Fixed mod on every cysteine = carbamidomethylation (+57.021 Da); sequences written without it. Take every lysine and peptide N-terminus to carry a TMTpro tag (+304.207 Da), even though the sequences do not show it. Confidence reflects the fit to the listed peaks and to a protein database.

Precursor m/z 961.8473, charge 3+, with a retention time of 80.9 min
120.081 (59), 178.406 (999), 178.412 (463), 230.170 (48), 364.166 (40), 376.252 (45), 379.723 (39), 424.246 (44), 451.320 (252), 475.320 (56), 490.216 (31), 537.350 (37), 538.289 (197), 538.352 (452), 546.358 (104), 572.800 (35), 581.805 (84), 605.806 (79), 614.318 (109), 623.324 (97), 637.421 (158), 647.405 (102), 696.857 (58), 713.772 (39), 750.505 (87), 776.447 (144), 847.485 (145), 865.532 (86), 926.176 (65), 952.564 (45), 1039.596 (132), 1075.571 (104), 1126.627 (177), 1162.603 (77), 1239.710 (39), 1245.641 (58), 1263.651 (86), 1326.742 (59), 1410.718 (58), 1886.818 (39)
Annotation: {"451.320": "y1 +K", "538.352": "y2 +S", "637.421": "y3 +V", "750.505": "y4 +L", "865.532": "y5 +D", "952.564": "y6 +S", "1039.596": "y7 +S", "1126.627": "y8 +S", "1239.710": "y9 +I", "1326.742": "y10 +S", "376.252": "b1 +A", "475.320": "b2 +V", "546.358": "b3 +A", "647.405": "b4 +T", "776.447": "b5 +E", "847.485": "b6 +A", "1075.571": "b8 +NN", "1162.603": "b9 +S", "1263.651": "b10 +T", "1410.718": "b11 +F", "1245.641": "b10-H2O", "120.081": "immonium F"}
Candidates: {"AVATEANNSTFFSISSSDLVSK": "very high"}
Modifications: only the fixed ones | Precursor error: +1.5 ppm | Bond coverage: 20 of 21 | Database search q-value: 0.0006 | Protein: Vacuolar protein sorting-associated protein 4B (VPS4B, O75351) | Position in protein: 186-207 | Organism: Homo sapiens | Stretches of unproven order: none

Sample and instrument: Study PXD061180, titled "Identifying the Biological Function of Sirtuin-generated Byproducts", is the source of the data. Species: Homo sapiens. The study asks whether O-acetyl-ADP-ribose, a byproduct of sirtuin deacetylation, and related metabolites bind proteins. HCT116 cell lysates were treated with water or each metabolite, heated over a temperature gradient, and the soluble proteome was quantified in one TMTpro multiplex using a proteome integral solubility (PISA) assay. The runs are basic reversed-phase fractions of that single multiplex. Recorded for this sample: strain: HCT116; material: cell lysate; extract: soluble fraction after 48-58 °C heat gradient; multiplexed treatments: water control, O-acetyl-ADP-ribose, ADP-ribose, nicotinamide, NAD, AMP (1 mM each). Cleaved with trypsin. Instrument = Orbitrap Fusion Lumos; fragmentation = HCD.